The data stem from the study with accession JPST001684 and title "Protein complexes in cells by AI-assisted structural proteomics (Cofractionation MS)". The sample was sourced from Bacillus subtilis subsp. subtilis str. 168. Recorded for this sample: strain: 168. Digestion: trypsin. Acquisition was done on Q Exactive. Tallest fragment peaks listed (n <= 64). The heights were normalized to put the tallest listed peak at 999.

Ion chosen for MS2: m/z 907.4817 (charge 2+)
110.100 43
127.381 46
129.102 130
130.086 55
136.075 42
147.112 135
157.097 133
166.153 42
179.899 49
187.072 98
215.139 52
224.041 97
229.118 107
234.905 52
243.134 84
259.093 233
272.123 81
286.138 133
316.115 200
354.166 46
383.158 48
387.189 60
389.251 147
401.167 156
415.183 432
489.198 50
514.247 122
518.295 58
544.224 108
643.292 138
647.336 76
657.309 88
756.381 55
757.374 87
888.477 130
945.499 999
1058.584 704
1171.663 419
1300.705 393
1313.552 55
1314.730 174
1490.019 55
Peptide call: unidentified